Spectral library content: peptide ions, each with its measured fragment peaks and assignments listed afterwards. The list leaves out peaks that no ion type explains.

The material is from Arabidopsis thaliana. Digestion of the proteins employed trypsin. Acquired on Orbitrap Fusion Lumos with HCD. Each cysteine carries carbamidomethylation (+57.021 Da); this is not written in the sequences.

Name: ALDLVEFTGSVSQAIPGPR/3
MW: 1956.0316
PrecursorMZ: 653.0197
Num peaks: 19
157.134 19 a2
175.119 11 y1
185.129 14 b2
213.627 9 y4^2+
300.157 32 b3
329.192 8 y3
385.248 8 a4
409.218 14 y4-17
413.241 20 b4
426.247 100 y4
512.311 9 b5
539.331 18 y5
610.369 33 y6
641.350 7 b6
738.425 19 y7
808.430 6 y8-17
825.459 40 y8
1015.515 6 b10-18
1068.585 8 y11
Assignment confidence: very high, 99%

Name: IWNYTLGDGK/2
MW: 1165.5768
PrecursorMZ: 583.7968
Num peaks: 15
129.102 34 y1-18
136.076 67 Y immonium
147.113 14 y1
159.092 28 W immonium
187.107 9 y2-17
204.135 17 y2
272.176 46 a2
300.171 29 b2
376.183 30 y4
489.268 25 y5
590.313 32 y6
753.379 55 y7
850.387 13 y8-17
867.421 100 y8
1053.495 32 y9
Assignment confidence: very high, 99%

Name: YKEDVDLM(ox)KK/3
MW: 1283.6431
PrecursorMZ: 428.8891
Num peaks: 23
129.102 100 y1-18
130.086 24 y1-17
136.075 45 Y immonium
147.112 40 y1
257.196 4 y2-18
268.167 10 y4^2+
275.207 6 y2
292.166 6 b2
358.245 6 y3-64
375.214 7 y6^2+
422.242 10 y3
471.328 6 y4-64
488.248 15 y8-18^2+
497.249 7 y8^2+
529.296 6 y9-64^2+
535.322 10 y4
536.234 12 b4
552.787 4 y9-17^2+
561.296 10 y9^2+
586.355 9 y5-64
650.353 16 y5
750.332 5 b6
864.448 4 y7
Assignment confidence: very high, 99%